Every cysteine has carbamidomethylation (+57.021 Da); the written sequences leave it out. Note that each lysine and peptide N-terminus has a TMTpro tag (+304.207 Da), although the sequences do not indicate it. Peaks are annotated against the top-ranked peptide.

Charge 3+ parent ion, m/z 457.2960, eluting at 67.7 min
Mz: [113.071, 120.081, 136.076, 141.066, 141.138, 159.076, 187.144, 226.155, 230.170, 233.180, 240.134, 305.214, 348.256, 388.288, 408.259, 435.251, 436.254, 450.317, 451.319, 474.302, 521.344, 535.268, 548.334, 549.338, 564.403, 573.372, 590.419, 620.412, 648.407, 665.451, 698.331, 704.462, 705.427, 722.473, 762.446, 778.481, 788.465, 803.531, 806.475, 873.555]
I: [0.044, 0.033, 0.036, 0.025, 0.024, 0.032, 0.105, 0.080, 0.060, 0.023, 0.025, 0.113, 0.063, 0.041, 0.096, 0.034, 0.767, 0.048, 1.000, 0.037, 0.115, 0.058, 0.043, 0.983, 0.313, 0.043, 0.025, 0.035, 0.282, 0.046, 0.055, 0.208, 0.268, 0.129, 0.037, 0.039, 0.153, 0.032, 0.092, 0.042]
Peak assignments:
m/z 451.319: y1
m/z 564.403: y2
m/z 665.451: y3
m/z 722.473: y4
m/z 436.254: b1
m/z 549.338: b2
m/z 648.407: b3
m/z 705.427: b4
m/z 806.475: b5
m/z 704.462: y4-H2O
m/z 803.531: y5-H2O
m/z 788.465: b5-H2O
m/z 408.259: a1
m/z 521.344: a2
m/z 620.412: a3
m/z 778.481: a5
m/z 141.066: internal GT-H2O
m/z 159.076: internal GT
m/z 305.214: whole tag
Possible peptides:
1. MIVGTLK, 0.99
PTMs: only the fixed ones
Elemental formula: C50[13C]14H114N10[15N]4O15S
Intensity explained: 83%
Bond coverage: 6 of 6
Order not fixed by the main ion series: none

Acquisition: Material from Rattus norvegicus was analysed. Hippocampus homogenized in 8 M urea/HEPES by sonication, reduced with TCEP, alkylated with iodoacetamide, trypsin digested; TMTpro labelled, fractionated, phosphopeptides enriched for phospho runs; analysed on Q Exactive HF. Conditions of this sample: material: hippocampus; time: young adult (8 weeks old at start); tmt mix: ethanol gavage and water gavage rats; fraction: 21. The enzyme used for digestion was trypsin. Spectrometer: Q Exactive HF.